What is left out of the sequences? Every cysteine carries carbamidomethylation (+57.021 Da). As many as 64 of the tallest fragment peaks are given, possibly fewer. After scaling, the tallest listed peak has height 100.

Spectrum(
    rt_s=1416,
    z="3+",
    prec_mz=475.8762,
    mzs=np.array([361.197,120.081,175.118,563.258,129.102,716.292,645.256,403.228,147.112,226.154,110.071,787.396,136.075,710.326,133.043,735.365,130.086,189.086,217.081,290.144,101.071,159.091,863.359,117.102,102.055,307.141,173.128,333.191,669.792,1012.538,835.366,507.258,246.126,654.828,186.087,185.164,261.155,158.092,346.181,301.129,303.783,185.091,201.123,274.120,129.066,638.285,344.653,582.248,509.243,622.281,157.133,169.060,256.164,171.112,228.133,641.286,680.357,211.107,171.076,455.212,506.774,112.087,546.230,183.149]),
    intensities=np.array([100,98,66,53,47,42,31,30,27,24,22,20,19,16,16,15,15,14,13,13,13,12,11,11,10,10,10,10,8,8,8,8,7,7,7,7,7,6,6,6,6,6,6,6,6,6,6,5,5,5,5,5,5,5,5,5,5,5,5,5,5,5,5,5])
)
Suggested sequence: SGNRDDAFCIDR
Match confidence: 0.99
Formula: C56H88N20O22S
Calculated mass: 1424.6103 Da
Backbone bonds with an ion: 8 of 11
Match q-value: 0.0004
Neutral mass: 1424.607 Da
Labelled peaks: {"y1": 175.118, "y2": 290.144, "y3": 403.228, "y4": 563.258, "y5": 710.326, "y10^2+": 641.286, "y11^2+": 669.792, "b6": 645.256, "b7": 716.292, "b8": 863.359, "y1-NH3": 158.092, "y4-NH3": 546.230, "a8": 835.366, "imm R-NH3": 112.087, "imm F": 120.081, "imm C(cam)": 133.043}

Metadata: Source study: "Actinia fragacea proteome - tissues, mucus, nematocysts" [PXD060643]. Sample origin: Actinia fragacea. Recorded for this sample: extract: SDT buffer protein extract, trypsin digest. Protein digestion was performed with trypsin. Mass spectrometer Q Exactive HF, fragmentation HCD.